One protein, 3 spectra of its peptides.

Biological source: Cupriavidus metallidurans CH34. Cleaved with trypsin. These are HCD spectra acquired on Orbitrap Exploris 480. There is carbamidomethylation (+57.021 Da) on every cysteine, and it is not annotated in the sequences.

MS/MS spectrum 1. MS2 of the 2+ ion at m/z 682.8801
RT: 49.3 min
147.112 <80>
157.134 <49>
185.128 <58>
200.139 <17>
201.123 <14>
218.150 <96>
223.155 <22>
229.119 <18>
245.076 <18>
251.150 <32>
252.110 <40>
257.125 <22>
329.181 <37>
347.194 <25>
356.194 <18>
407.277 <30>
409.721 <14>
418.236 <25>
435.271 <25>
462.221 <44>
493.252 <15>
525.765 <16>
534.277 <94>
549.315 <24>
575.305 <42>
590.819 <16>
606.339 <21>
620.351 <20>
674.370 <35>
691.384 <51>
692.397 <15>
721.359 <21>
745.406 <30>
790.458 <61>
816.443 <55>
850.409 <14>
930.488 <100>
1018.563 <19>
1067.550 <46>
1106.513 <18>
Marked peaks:
ion	m/z
y1	147.112
y2	218.150
y3	347.194
y4	462.221
y5	575.305
y6	674.370
y7	745.406
y8	816.443
y9	930.488
y10	1067.550
y10^2	534.277
y11^2	590.819
b2	185.128
b4	435.271
b5	549.315
b6	620.351
b7	691.384
b8	790.458
b10	1018.563
y2-H2O	200.139
y2-NH3	201.123
y3-H2O	329.181
y10-NH3^2	525.765
a2	157.134
a4	407.277
int(LH-CO)	223.155
int(ID)	229.119
int(DE)	245.076
int(LH)	251.150
int(HN)	252.110
int(NAA)	257.125
int(NAAV)	356.194
Best match: ALLHNAAVIDEAK (0.99)

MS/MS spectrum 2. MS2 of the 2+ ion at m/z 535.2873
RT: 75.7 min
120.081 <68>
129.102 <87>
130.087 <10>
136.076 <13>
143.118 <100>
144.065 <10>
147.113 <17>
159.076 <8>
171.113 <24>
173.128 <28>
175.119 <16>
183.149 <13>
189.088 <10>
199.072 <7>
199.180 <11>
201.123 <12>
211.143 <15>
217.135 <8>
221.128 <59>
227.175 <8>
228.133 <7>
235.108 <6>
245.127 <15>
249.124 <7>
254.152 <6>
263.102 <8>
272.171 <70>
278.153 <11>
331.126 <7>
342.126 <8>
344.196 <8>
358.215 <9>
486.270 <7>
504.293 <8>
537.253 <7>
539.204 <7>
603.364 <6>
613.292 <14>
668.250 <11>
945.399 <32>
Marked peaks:
ion	m/z
y1	175.119
y2	272.171
y5	613.292
b2	211.143
b3	358.215
a2	183.149
int(PED)	342.126
int(PFV)	344.196
imm. F	120.081
Best match: LPFVPEDPR (0.99)

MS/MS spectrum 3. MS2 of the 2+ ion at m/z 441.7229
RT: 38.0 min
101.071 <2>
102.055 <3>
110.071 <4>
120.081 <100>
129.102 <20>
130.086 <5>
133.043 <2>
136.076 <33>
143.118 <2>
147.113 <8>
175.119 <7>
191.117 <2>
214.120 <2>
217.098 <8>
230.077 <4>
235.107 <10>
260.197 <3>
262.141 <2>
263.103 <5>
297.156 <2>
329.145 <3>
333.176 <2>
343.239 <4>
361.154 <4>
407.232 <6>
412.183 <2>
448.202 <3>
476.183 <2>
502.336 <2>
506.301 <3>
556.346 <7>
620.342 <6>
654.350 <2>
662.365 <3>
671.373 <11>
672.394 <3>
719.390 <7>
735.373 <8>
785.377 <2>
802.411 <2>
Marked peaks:
ion	m/z
y1	147.113
y2	260.197
y3	407.232
y4	506.301
y5	620.342
y6	735.373
b2	263.103
y1-H2O	129.102
y1-NH3	130.086
y5-CH4SO	556.346
y6-CH4SO	671.373
a2	235.107
int(NV)	214.120
int(DN)	230.077
int(DNV)	329.145
int(NVM[Oxidation])	361.154
int(DNVM[Oxidation])	476.183
imm. F	120.081
Best match: FDNVM[Oxidation]LK (0.99)

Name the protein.
Dihydrolipoyl dehydrogenase (lpdA, Q1LP41).

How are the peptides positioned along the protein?
ALLHNAAVIDEAK (167-179), LPFVPEDPR (272-280), FDNVMLK (349-355).

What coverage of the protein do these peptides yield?
They account for 29 of the protein's 592 residues (5%).